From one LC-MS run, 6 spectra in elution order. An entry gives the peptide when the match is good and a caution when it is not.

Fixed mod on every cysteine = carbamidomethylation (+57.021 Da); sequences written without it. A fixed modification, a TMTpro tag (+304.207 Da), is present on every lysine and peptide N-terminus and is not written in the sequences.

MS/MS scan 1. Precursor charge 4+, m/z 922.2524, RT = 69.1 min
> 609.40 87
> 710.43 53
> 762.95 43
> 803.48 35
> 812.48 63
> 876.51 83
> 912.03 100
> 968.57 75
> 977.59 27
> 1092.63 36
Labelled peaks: 710.43 [y(4)+], 762.95 [b(8)++], 803.48 [b(9)-H2O++], 812.48 [b(9)++], 876.51 [b(10)++], 912.03 [b(11)++], 968.57 [b(12)++], 977.59 [y(7)+], 1092.63 [y(8)+]
Hits:
1) KLQESTQTVQALQY(ph)STVDGPLTASK 85%

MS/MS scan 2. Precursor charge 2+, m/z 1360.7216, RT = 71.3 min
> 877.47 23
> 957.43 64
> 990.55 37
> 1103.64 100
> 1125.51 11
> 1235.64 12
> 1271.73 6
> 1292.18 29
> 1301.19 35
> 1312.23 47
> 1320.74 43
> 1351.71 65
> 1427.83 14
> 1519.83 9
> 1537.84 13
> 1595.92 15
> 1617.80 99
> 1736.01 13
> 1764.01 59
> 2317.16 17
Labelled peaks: 877.47 [b(6)+], 957.43 [y(8)+], 990.55 [b(7)+], 1103.64 [b(8)+], 1125.51 [y(10)+], 1235.64 [b(21)-H2O++], 1271.73 [b(10)+], 1292.18 [b(22)-H2O++], 1301.19 [b(22)++], 1351.71 [prec-H2O++], 1427.83 [b(11)+], 1595.92 [b(13)+], 1617.80 [y(15)+], 1736.01 [a(15)+], 1764.01 [b(15)+], 2317.16 [y(22)+]
Hits:
1) VSSQGNLIPARPAPAPPLY(ph)SSLT 85%

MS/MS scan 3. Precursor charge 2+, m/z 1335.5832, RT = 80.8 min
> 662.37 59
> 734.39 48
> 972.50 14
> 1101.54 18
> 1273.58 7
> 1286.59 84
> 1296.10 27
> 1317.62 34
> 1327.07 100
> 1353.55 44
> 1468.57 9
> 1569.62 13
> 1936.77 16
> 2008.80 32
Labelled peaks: 662.37 [b(3)+], 734.39 [y(6)+], 972.50 [b(5)+], 1101.54 [b(6)+], 1286.59 [prec-H3PO4++], 1317.62 [b(8)+], 1327.07 [prec-NH3++], 1353.55 [y(11)+], 1468.57 [y(12)+], 1569.62 [y(13)+], 1936.77 [b(13)+], 2008.80 [y(16)+]
Hits:
1) LEDYFETDSSY(ph)SDANNFIR 90%

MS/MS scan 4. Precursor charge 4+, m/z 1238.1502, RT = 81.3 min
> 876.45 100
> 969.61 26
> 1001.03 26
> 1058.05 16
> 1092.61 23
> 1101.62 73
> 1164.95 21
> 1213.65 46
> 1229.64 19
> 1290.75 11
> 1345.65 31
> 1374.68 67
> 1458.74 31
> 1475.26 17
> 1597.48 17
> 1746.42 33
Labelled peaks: 969.61 [y(6)+], 1001.03 [y(15)++], 1058.05 [y(16)++], 1092.61 [b(15)-H2O++], 1101.62 [b(15)++], 1213.65 [prec-H3PO4++++], 1290.75 [y(9)+], 1345.65 [b(10)+], 1374.68 [y(21)++], 1458.74 [b(11)+], 1475.26 [b(21)++], 1746.42 [y(25)++]
Hits:
1) NAGDTLPQEDLPLTKPEMFENPLY(ph)GSLSSFPKPAPR 60%

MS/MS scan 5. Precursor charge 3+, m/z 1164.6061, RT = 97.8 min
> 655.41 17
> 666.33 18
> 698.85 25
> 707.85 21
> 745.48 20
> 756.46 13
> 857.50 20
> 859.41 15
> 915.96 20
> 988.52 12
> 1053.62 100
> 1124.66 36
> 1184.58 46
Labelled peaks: 655.41 [y(3)+], 745.48 [b(4)+], 756.46 [y(4)+], 857.50 [y(5)+], 988.52 [b(5)+], 1053.62 [y(7)+], 1124.66 [y(8)+]
Hits:
1) VDLIY(ph)QNTTAMTIYENLAPVTTFGK 85%
2) VDLIYQNTTAMTIY(ph)ENLAPVTTFGK 5%

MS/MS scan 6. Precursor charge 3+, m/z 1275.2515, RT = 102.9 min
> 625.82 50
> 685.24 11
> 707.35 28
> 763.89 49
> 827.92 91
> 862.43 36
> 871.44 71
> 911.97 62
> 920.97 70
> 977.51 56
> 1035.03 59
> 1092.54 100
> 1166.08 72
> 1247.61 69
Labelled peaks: 625.82 [b(8)++], 707.35 [b(9)++], 763.89 [b(10)++], 827.92 [b(11)++], 862.43 [b(12)-H2O++], 871.44 [b(12)++], 911.97 [b(13)-H2O++], 920.97 [b(13)++], 977.51 [b(14)++], 1035.03 [b(15)++], 1092.54 [b(16)++], 1166.08 [b(17)++], 1247.61 [b(18)++]
Hits:
1) AEERPTFDYLQSVLDDFYTATEGQY(ph)QQQP 75%
2) AEERPTFDYLQSVLDDFY(ph)TATEGQYQQQP 10%

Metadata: Sample species: Homo sapiens. The sample: strain: Cuto28 (ROS1 fusion lung adenocarcinoma cell line); material: cells. Digested with trypsin. Data acquired on Q Exactive.